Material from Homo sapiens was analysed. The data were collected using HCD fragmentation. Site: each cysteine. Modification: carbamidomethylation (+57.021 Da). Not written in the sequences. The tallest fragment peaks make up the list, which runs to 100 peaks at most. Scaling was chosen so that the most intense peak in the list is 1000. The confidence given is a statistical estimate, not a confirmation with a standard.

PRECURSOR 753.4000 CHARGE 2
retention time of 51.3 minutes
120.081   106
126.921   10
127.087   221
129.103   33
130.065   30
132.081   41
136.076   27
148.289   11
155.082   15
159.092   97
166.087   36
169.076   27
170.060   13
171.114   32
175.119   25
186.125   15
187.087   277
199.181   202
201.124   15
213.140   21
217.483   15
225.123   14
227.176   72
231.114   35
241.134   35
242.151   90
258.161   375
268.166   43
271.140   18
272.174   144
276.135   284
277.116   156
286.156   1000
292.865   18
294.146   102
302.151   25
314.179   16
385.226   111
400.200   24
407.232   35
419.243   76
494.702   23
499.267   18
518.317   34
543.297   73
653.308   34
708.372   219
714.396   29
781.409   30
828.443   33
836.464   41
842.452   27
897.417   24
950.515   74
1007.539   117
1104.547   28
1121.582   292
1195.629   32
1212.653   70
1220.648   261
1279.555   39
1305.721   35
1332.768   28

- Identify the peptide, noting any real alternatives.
  * VWVNGNKPGFIQF (firm, 98%)

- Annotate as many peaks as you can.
  120.081 is imm(F); 127.087 is int. PG-CO; 155.082 is int. PG; 159.092 is imm(W); 166.087 is y1; 242.151 is int. IQ; 258.161 is a2; 271.140 is int. VNG; 276.135 is y2-H2O; 277.116 is y2-NH3; 286.156 is b2; 294.146 is y2; 302.151 is int. PGF; 385.226 is b3; 400.200 is int. WVN; 407.232 is y3; 499.267 is b4; 543.297 is int. PGFIQ; 653.308 is b6-NH3; 708.372 is y6; 781.409 is b7-NH3; 836.464 is y7; 950.515 is y8; 1007.539 is y9; 1104.547 is y10-NH3; 1121.582 is y10; 1195.629 is b11-NH3; 1212.653 is b11; 1220.648 is y11

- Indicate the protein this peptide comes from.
  CAP-Gly domain-containing linker protein 1 (CLIP1, P30622), residues 64 to 76.